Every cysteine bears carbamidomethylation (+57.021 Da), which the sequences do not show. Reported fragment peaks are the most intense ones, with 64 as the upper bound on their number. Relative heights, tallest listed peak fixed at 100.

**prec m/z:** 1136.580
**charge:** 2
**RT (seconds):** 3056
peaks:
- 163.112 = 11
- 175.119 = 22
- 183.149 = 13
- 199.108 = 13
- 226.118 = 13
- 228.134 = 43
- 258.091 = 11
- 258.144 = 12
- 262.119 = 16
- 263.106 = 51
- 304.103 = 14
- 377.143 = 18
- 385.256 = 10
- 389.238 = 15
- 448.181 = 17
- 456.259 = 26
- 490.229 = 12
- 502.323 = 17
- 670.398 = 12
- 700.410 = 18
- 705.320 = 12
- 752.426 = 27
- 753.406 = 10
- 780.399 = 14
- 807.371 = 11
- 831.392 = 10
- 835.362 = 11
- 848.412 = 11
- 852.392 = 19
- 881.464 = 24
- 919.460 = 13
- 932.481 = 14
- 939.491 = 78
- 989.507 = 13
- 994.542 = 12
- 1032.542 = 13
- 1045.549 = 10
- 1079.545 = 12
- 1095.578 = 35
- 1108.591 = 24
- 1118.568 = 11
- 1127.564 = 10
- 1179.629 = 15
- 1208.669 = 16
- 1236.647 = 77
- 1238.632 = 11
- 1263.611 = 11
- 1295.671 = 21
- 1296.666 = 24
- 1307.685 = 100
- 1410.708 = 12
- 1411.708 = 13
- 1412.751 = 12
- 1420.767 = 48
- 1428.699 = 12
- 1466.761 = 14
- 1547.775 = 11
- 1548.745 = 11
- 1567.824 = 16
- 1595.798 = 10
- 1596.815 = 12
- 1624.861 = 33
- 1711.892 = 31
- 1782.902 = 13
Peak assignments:
- 389.238: y3
- 502.323: y4
- 752.426: y6
- 881.464: y7
- 994.542: y8
- 1108.591: y9
- 1179.629: y10
- 1236.647: y11
- 1307.685: y12
- 1420.767: y13
- 1567.824: y14
- 1624.861: y15
- 1711.892: y16
- 228.134: b2
- 490.229: b4
- 705.320: b7
- 852.392: b8
- 258.144: y2-H2O
- 835.362: b8-NH3
- 1127.564: precursor-H2O++
- 262.119: int(NF)
- 377.143: int(NFD)
- 448.181: int(NFDA)
Potential peptides:
1. INFDASGFIAGANIESYLLEK, 0.99
Chemical formula: C104H158N24O33 | Calculated mass: 2271.1423 Da | Share of listed intensity explained: 47% | Cleavages seen: 15 of 20 | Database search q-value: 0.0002 | Observed mass: 2271.145 Da | Order not shown by the fragments: I1-N2, F3-D4, S16-Y17, L19-K21

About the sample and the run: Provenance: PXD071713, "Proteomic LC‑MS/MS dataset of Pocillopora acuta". Source species: Pocillopora acuta. The proteins were cleaved with trypsin. The fragmentation method was HCD, and the measurements were made on Q Exactive HF.